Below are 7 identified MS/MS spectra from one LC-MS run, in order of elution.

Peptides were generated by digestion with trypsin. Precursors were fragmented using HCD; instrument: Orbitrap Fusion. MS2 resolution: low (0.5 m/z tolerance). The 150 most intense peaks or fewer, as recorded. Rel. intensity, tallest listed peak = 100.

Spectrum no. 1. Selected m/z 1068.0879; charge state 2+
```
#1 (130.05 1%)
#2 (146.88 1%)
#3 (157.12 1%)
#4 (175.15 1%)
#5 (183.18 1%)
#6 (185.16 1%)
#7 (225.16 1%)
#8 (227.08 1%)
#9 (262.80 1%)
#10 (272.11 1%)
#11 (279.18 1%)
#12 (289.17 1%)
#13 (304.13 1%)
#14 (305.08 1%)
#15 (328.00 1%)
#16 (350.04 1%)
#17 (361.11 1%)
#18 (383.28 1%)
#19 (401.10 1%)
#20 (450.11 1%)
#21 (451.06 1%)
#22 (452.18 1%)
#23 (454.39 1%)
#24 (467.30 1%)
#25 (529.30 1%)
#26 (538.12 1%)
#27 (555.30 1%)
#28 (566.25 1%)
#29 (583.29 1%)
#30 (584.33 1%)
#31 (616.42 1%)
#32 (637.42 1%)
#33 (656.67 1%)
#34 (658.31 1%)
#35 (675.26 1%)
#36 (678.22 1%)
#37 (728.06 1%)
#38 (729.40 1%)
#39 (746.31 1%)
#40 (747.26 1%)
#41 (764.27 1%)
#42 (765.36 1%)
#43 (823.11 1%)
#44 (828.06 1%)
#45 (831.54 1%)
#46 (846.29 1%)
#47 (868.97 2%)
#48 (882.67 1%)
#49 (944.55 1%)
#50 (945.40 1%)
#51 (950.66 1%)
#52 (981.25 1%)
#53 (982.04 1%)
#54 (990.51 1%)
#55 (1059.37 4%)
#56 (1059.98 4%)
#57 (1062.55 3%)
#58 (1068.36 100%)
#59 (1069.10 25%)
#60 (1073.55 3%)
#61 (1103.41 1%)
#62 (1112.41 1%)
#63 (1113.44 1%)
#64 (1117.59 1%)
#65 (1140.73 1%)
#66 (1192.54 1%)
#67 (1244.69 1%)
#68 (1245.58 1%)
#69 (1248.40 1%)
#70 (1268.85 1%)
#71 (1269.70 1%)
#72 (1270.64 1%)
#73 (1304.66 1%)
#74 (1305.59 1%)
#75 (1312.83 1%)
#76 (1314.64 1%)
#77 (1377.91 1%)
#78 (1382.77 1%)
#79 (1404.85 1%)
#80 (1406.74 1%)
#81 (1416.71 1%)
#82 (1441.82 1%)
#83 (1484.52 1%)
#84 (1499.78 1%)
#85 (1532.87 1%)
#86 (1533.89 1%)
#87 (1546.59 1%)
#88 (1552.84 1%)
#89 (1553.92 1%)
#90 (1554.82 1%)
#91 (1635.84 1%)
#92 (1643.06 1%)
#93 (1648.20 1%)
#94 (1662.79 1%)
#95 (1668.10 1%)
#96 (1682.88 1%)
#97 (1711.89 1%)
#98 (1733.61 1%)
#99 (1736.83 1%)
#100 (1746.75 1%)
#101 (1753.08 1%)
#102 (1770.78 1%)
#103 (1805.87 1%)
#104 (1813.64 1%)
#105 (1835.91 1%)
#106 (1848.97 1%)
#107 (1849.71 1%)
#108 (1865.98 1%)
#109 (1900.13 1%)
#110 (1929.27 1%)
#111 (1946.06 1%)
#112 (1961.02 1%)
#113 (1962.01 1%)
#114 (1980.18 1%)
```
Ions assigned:
175.15,y1 +R
289.17,y3 +GG
1073.55,y12
1552.84,y16
990.51,y20^2
383.28,b3 +RLL
454.39,b4 +A
583.29,b5 +E
1062.55,b9
1404.85,b13
1532.87,b14 +K
157.12,y1-18
272.11,y3-17
529.30,y6-17
566.25,b5-17
555.30,a5
1059.37,precursor-18^2
1059.98,precursor-17^2
584.33,b5 isotope
1533.89,b14 isotope
Peptide candidates:
1) RLLAEHNLDASAIKGTGVGGR (99%)
Precursor neutral mass: 2134.161 Da; Stretches of unproven order: H6-D9, A10-I13, G15-V18

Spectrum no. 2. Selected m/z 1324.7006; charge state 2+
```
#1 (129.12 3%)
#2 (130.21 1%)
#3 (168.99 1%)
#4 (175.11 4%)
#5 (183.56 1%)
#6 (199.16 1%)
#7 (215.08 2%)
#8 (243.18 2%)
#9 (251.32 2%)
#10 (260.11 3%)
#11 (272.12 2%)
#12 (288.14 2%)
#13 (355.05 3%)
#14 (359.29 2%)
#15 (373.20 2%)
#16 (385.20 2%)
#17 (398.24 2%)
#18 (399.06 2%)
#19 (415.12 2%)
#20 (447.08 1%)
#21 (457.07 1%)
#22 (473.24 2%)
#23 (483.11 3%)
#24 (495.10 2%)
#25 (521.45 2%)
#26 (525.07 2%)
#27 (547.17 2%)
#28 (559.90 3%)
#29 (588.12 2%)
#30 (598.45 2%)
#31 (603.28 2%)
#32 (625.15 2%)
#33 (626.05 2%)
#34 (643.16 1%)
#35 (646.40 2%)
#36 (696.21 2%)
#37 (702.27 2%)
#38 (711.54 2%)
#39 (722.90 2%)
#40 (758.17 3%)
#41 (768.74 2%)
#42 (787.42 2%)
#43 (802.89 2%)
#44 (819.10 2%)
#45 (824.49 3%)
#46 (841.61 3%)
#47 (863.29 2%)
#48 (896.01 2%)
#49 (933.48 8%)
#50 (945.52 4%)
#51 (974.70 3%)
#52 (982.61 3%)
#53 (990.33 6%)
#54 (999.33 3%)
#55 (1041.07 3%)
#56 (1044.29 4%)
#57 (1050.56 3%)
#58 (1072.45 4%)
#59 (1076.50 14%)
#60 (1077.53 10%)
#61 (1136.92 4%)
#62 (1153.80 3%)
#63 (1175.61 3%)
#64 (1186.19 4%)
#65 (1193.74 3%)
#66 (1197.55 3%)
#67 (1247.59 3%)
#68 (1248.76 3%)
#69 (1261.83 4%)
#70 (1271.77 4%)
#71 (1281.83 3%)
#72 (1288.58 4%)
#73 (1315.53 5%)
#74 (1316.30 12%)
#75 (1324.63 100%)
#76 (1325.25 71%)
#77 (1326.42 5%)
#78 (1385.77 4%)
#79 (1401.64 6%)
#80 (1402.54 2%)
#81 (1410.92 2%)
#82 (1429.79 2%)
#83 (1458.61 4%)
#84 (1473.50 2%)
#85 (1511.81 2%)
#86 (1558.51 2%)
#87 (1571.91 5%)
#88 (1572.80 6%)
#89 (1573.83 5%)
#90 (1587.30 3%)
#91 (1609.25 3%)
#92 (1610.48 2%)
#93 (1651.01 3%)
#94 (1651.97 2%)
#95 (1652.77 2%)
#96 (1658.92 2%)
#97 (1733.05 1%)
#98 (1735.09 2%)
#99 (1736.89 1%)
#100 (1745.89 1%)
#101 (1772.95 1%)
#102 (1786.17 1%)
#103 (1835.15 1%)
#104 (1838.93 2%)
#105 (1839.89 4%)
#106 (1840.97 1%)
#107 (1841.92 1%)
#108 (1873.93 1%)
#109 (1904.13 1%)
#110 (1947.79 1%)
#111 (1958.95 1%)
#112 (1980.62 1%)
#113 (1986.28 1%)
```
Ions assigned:
260.11,y2 +IK
359.29,y3 +V
473.24,y4 +N
990.33,y10
1247.59,y13 +GIS
1572.80,y16 +VLL
1873.93,y19 +EGD
1193.74,y24^2
1076.50,b10
1175.61,b11 +V
1288.58,b12 +L
1401.64,b13 +L
1458.61,b14 +G
1571.91,b15 +I
1658.92,b16 +S
1904.13,b19 +TSG
129.12,y1-18
243.18,y2-17
758.17,b7-17
933.48,a9
1315.53,precursor-18^2
1402.54,b13 isotope
1573.83,y16 isotope
Peptide candidates:
1) YVEAVGREGDVLLGISTSGNSANVIK (99%)
Precursor neutral mass: 2647.387 Da; Stretches of unproven order: Y1-V2, E3-R7, E8-D10, T17-G19, N20-A22, I25-K26

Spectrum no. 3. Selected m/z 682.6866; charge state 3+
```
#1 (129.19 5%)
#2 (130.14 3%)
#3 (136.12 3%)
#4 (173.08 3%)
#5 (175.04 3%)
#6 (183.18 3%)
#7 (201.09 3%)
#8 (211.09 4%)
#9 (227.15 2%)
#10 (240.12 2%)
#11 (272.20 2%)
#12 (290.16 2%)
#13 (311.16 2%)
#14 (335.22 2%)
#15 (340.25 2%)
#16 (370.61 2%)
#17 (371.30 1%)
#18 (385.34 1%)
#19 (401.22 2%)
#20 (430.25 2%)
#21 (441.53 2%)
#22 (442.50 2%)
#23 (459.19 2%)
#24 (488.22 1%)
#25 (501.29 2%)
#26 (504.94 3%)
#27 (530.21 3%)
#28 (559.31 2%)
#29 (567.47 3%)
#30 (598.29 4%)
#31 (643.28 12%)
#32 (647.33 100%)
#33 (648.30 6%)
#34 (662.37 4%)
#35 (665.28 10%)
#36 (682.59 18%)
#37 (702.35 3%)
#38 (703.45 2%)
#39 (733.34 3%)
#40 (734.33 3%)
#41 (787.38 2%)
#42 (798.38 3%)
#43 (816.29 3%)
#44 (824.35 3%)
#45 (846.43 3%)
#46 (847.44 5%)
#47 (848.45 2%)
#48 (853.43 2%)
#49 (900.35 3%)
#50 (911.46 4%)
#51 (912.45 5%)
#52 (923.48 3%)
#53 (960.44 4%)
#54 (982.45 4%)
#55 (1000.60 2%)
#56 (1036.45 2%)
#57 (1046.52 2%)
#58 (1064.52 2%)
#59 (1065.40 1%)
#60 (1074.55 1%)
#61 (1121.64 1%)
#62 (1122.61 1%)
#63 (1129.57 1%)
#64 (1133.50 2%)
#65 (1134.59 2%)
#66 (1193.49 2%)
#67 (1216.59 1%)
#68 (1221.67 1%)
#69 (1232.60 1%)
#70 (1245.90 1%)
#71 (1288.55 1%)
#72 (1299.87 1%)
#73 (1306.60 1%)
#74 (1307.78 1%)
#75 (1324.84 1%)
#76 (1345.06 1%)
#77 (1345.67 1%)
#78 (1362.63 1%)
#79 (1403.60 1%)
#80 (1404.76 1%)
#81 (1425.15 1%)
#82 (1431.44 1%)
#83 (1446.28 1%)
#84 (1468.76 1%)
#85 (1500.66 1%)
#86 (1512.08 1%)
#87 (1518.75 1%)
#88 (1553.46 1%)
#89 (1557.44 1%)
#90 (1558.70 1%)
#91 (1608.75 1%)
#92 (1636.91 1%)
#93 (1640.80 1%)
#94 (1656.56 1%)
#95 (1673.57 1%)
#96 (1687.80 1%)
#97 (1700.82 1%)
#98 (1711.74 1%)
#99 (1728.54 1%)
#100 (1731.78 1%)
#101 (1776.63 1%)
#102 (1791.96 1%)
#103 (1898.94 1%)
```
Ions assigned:
816.29,y8
1064.52,y10 +FT
702.35,y13^2 +PLE
530.21,b5
643.28,b6 +L
853.43,b8 +PL
982.45,b9 +E
129.19,y1-18
798.38,y8-18
665.28,b12-17^2
1065.40,y10 isotope
Peptide candidates:
1) [Acetyl]-SDDVALPLEFTDAAANKVK (90%)
Precursor neutral mass: 2045.038 Da; Stretches of unproven order: S1-A5, P7-L8, F10-T11, D12-K19

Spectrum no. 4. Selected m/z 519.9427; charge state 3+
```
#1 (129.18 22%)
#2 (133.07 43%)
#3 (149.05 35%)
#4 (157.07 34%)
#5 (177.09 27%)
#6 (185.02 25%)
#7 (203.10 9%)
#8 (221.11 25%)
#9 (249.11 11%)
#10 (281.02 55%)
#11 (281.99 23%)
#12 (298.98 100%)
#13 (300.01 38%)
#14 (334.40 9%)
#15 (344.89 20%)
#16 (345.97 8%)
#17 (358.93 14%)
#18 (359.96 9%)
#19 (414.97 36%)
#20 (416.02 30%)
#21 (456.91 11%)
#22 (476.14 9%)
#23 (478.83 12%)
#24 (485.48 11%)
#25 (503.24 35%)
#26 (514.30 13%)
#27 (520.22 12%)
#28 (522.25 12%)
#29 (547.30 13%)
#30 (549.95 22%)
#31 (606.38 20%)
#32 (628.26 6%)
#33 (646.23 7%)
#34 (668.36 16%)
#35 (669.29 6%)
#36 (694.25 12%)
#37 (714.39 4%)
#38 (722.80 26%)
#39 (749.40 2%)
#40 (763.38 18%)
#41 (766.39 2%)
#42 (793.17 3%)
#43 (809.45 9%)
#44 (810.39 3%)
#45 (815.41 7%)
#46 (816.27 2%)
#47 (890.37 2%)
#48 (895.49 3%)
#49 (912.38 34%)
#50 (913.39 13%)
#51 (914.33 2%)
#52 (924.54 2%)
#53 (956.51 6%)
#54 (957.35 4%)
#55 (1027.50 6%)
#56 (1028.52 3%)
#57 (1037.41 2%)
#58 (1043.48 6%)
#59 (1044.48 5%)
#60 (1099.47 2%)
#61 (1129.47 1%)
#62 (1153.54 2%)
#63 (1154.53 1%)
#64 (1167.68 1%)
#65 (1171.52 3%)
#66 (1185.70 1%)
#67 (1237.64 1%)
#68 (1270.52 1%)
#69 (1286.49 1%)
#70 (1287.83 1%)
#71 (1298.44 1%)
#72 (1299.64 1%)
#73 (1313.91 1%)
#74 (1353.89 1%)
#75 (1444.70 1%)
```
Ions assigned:
668.36,y5
815.41,y6 +F
912.38,y7 +P
456.91,y7^2
1043.48,y8 +M
522.25,y8^2
1171.52,y9 +K
694.25,y11^2 +TD
1444.70,y12 +G
722.80,y12^2
646.23,b6
890.37,b8 +PF
129.18,y1-18
503.24,y4-18
895.49,y7-17
628.26,b6-18
514.30,precursor-18^3
669.29,y5 isotope
816.27,y6 isotope
913.39,y7 isotope
Peptide candidates:
1) LGTDKMPFFFNLK (90%)
Precursor neutral mass: 1556.806 Da; Stretches of unproven order: T3-D4, F9-K13

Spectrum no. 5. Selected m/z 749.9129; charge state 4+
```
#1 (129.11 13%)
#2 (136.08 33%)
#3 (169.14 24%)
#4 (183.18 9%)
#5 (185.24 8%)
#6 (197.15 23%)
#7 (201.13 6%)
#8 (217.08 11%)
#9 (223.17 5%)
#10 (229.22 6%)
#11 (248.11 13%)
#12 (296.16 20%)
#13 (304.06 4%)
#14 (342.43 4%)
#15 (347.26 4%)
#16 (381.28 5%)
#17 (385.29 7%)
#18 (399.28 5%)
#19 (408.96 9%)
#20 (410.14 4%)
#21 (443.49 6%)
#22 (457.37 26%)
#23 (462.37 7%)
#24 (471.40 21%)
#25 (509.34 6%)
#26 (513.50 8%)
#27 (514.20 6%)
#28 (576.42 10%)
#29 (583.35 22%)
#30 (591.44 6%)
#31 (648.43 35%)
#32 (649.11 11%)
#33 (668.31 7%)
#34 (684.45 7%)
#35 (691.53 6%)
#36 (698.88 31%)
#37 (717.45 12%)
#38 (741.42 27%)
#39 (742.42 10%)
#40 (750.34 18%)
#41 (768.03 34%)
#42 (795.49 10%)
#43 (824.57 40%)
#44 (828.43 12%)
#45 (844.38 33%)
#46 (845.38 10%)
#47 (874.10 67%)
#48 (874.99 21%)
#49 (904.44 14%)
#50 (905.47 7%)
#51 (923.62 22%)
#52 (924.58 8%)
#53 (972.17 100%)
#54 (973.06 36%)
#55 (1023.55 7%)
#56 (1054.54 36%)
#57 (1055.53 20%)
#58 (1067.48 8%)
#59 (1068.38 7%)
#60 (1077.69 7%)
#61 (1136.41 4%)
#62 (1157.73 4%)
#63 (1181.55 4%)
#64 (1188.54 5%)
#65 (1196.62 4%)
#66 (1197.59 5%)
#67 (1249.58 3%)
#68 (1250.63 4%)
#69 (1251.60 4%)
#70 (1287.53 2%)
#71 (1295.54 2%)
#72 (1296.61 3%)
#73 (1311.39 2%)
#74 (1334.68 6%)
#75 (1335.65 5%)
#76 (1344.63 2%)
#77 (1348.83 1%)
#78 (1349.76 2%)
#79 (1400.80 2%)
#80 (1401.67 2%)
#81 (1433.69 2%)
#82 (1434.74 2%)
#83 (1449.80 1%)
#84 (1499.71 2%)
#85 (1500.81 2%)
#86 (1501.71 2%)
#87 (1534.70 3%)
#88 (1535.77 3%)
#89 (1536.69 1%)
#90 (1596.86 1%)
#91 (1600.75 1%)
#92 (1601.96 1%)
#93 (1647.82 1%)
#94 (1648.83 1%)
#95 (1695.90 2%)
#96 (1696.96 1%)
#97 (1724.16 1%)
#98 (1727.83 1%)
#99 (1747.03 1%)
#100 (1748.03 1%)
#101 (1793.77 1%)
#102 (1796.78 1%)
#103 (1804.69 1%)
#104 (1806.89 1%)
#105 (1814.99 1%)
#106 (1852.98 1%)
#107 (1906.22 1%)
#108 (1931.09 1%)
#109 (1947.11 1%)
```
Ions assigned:
248.11,y2 +TK
347.26,y3 +V
1334.68,y11
717.45,y12^2 +V
1534.70,y13 +T
768.03,y13^2
1647.82,y14 +I
824.57,y14^2
874.10,y15^2 +V
583.35,y15^3
923.62,y16^2 +V
972.17,y17^2 +P
648.43,y17^3
217.08,b2 +TD
304.06,b3 +S
844.38,b8
471.40,b9^2 +P
1054.54,b10 +I
576.42,b11^2 +P
1250.63,b12 +V
1349.76,b13 +V
129.11,y1-18
399.28,b4-18
904.44,b17-18^2
136.08,Y immonium
845.38,b8 isotope
1055.53,b10 isotope
1335.65,y11 isotope
1535.77,y13 isotope
1648.83,y14 isotope
Peptide candidates:
1) TDSIEKGLPIPVVITVYADRSFTFVTK (99%)
Precursor neutral mass: 2995.622 Da; Stretches of unproven order: T1-D2, I4-L8, Y17-F24, T26-K27

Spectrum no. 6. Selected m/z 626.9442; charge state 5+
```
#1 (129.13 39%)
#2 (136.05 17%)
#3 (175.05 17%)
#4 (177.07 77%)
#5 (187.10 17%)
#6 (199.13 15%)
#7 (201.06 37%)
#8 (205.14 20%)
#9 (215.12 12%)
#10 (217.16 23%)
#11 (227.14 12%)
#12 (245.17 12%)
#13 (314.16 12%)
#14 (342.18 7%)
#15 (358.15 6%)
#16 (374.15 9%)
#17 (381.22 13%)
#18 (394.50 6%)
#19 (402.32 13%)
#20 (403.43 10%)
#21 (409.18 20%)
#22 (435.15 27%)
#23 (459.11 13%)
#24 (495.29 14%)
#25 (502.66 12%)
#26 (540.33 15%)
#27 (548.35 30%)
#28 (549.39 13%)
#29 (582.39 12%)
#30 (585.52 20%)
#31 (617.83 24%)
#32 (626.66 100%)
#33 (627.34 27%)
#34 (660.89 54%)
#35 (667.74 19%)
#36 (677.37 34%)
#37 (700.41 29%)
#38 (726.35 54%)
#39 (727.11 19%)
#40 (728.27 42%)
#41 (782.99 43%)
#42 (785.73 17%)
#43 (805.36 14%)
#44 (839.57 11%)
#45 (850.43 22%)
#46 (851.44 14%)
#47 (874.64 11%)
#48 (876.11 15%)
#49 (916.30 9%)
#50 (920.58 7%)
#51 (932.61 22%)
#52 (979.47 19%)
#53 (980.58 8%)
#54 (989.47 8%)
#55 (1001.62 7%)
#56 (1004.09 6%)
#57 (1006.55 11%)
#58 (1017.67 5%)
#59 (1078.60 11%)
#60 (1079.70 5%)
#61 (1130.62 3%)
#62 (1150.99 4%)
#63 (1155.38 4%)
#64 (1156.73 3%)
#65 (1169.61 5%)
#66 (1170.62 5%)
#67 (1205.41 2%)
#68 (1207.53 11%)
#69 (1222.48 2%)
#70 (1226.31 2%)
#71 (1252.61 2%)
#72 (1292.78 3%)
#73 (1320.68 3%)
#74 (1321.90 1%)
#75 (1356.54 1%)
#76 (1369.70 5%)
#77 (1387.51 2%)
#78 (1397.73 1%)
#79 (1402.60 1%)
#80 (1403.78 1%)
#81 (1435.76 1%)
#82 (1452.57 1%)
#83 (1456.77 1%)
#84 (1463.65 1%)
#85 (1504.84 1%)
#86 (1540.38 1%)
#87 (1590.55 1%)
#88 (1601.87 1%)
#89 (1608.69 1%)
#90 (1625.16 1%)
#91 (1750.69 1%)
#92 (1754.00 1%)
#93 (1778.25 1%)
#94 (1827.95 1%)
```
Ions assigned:
175.05,y1 +R
435.15,y3 +FL
548.35,y4 +I
677.37,y5 +E
805.36,y6 +K
1006.55,y8 +SN
1169.61,y9 +Y
585.52,y9^2
1369.70,y11 +SL
876.11,y14^2 +MIH
932.61,y15^2 +L
667.74,y16^3 +H
205.14,b2 +GF
1017.67,b9
1130.62,b10 +L
187.10,b2-18
177.07,a2
989.47,y8-17 or a9
136.05,Y immonium
549.39,y4 isotope
Peptide candidates:
1) GFQSEVKQLLHLMIHSLYSNKEIFLR (99%)
Precursor neutral mass: 3129.685 Da; Stretches of unproven order: G1-F2, Q3-L9, M13-H15, S16-L17, S19-N20, F24-L25

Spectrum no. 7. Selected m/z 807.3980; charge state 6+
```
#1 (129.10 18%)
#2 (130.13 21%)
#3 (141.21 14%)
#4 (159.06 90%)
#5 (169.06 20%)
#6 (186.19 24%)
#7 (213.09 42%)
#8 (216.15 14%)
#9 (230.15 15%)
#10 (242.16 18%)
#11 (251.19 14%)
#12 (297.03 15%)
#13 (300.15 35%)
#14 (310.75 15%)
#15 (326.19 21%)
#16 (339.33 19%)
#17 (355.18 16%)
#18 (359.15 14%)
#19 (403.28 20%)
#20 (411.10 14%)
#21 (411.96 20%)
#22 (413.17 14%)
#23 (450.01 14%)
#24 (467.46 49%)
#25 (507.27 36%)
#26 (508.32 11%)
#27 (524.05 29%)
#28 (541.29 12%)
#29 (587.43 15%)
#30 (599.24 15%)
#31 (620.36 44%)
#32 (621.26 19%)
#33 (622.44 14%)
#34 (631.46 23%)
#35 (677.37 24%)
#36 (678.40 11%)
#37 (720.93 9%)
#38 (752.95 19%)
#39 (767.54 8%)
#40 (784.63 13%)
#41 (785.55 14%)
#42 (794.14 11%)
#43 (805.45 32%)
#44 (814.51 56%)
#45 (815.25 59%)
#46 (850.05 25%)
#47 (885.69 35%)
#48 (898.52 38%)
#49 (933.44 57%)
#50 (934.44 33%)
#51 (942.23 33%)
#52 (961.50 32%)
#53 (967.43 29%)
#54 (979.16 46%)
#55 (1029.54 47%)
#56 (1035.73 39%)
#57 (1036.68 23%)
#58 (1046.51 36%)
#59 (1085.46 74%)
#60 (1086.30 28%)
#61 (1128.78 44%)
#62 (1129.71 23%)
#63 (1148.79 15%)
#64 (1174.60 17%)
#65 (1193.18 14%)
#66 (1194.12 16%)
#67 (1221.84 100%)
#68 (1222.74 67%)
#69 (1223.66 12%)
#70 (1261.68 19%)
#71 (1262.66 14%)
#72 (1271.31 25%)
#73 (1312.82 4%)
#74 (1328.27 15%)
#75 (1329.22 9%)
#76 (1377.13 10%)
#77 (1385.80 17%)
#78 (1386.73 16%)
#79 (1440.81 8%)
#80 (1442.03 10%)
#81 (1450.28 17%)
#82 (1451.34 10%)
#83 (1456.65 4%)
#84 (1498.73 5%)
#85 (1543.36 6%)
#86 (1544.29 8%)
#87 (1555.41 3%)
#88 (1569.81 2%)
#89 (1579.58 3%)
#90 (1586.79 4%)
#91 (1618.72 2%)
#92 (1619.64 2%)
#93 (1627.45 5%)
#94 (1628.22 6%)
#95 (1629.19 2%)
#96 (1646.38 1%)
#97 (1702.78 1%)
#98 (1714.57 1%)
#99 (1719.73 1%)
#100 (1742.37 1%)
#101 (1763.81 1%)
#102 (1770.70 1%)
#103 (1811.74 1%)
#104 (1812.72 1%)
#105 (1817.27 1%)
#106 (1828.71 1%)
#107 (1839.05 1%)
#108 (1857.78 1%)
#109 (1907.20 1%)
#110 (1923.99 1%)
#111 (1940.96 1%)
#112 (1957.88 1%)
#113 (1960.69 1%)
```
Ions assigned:
359.15,y3 +VLK
587.43,y5 +VE
784.63,y12^2
850.05,y13^2 +M
979.16,y15^2 +EE
1128.78,y17^2 +WI
1193.18,y18^2 +E
1221.84,y19^2 +G
1271.31,y20^2 +V
1328.27,y21^2 +N
885.69,y21^3
1450.28,y23^2 +ED
967.43,y23^3
1543.36,y24^2 +W
1627.45,y26^2 +PA
1085.46,y26^3
251.19,b2 +HL
507.27,b4 +QQ
620.36,b5 +L
310.75,b5^2
677.37,b6 +G
339.33,b6^2
403.28,b7^2 +Q
933.44,b8 +Q
467.46,b8^2
1046.51,b9 +I
524.05,b9^2
1174.60,b10 +Q
1261.68,b11 +S
631.46,b11^2
1586.79,b14 +PDL
794.14,b14^2
1940.96,b17 +PAW
129.10,y1-18
130.13,y1-17
242.16,y2-18
1456.65,b13-17
1029.54,b9-17 or y24^3
1035.73,b18^2 or y16^2
1385.80,y22^2 or b24^2
159.06,W immonium
508.32,b4 isotope
621.26,b5 isotope
678.40,b6 isotope
934.44,b8 isotope
1262.66,b11 isotope
Peptide candidates:
1) HLQQLGQQIQSPDLPAWEDNVGEWIEEMKEEWRHDVEVLK (99%)
Precursor neutral mass: 4838.344 Da; Stretches of unproven order: H1-L2, P12-L14, P15-A16, E18-D19, W24-I25, K29-D35, V36-E37, V38-K40